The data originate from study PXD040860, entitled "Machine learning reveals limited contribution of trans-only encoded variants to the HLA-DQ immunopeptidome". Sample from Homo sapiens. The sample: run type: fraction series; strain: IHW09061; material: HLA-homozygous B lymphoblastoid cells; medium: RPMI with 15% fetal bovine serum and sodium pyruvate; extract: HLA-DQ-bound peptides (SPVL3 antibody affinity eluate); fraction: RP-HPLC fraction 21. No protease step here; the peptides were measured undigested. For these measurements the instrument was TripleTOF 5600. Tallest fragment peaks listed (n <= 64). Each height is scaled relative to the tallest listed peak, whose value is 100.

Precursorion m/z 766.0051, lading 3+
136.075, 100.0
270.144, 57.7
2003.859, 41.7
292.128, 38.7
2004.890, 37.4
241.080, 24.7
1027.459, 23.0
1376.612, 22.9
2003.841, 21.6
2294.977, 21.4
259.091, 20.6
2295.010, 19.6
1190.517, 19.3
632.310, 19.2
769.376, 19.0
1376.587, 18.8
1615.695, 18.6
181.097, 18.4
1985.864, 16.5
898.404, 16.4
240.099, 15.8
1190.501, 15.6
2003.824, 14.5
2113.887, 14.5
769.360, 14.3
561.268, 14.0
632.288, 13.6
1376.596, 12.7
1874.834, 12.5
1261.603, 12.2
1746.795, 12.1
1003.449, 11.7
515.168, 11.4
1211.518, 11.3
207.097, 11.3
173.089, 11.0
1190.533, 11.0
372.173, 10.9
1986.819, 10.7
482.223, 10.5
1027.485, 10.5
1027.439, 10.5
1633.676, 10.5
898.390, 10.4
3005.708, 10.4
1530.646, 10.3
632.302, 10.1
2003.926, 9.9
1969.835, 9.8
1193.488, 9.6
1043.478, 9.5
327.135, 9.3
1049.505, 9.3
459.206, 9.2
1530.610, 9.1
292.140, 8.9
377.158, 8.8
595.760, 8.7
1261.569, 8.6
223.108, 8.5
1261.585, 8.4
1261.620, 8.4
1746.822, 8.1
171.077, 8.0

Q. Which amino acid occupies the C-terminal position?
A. Residue: glutamate (E).

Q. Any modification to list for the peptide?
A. None to report.

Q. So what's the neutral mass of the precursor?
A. M = (m/z − 1.00728) × 3 = 2294.993 Da.

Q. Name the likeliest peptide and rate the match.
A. YQEEIQEWYEEHAREQE
How sure: very strong, 99%

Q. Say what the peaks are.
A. {"136.08": "imm. Y", "259.09": "y2-NH3", "292.13": "b2", "372.17": "EEI internal", "561.27": "y4", "595.76": "y9^2", "632.30": "y5", "769.36": "y6", "898.40": "y7", "1027.44": "y8", "1190.50": "y9", "1376.59": "y10", "1615.70": "y12-H2O", "1633.68": "y12", "1746.80": "y13", "1874.83": "b14-NH3", "1986.82": "y15-H2O", "2003.84": "b15-NH3", "2004.89": "y15"}

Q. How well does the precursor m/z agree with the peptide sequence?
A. Error in ppm: +9.5 (calculated m/z 765.9978).